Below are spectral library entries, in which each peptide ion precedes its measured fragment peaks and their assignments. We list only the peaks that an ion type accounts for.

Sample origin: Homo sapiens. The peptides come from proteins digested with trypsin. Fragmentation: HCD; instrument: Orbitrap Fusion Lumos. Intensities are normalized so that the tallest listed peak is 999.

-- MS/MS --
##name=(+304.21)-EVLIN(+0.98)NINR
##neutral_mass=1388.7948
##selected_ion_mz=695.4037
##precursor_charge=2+
Mass      Abund     Ion
158.092   49        y1-NH3
175.119   175       y1
272.135   80        y2-NH3
305.214   86        cleaved tag
406.262   67        a1
434.257   140       b1
499.262   71        y4-NH3
516.288   999       y4
533.325   131       b2
614.289   52        y5-NH3
631.315   313       y5
646.409   201       b3
686.399   40        parent-H2O++
744.399   52        y6
759.493   133       b4
840.451   42        y7-NH3
857.483   59        y7
874.519   223       b5
956.552   121       y8
988.563   57        b6
Match confidence: 0.99

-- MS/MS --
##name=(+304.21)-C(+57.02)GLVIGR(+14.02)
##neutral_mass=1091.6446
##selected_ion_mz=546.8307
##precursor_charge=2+
Mass      Abund     Ion
172.108   553       y1-NH3
189.134   680       y1
246.156   133       y2
270.181   49        internal-GLV
305.214   102       cleaved tag
342.214   39        y3-NH3
359.240   143       y3
437.250   58        a1
458.308   83        y4
465.245   191       b1
522.267   280       b2
538.318   40        parent-NH3++
571.393   62        y5
607.356   184       a3
628.414   316       y6
635.351   827       b3
706.424   91        a4
734.419   999       b4
819.510   41        a5
847.503   308       b5
904.525   226       b6
Match confidence: 0.90

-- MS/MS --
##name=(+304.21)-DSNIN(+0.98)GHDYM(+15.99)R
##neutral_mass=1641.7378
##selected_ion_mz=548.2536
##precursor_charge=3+
Mass      Abund     Ion
110.071   152       H immonium
157.108   16        y1-H2O
158.092   18        y1-NH3
167.092   31        internal-GH-CO
175.119   99        y1
184.071   12        internal-SN-H2O
195.087   58        internal-GH
202.082   25        internal-SN
253.093   41        internal-HD
258.155   36        y2-CH4SO
305.214   31        cleaved tag
310.114   61        internal-N(+0.98)GH
322.154   21        y2
337.156   179       y5-CH4SO++
365.666   119       y6-CH4SO++
369.155   117       y5++
397.665   114       y6++
420.241   208       b1
421.219   227       y3-CH4SO
423.180   103       y7-CH4SO++
425.141   46        internal-N(+0.98)GHD
446.173   18        y7-H2O++
455.179   57        y7++
479.278   25        a2
485.217   89        y3
489.263   72        b2-H2O
507.273   287       b2
511.721   12        y8++
526.920   91        parent-CH4SO+++
536.246   268       y4-CH4SO
542.248   15        parent-H2O+++
570.764   19        b8-H2O++
571.259   29        b8-NH3++
579.770   82        b8++
582.234   12        y4-H2O
593.321   154       a3
600.244   130       y4
603.305   59        b3-H2O
621.316   999       b3
673.304   94        y5-CH4SO
706.405   72        a4
730.326   305       y6-CH4SO
734.399   83        b4
737.302   35        y5
794.324   98        y6
845.352   581       y7-CH4SO
849.427   105       b5
878.452   18        a6
891.339   28        y7-H2O
892.328   18        y7-NH3
906.448   108       b6
909.350   172       y7
958.436   49        y8-CH4SO
1004.423  11        y8-H2O
1072.477  20        y9-CH4SO
1159.509  19        y10-CH4SO
Match confidence: 0.99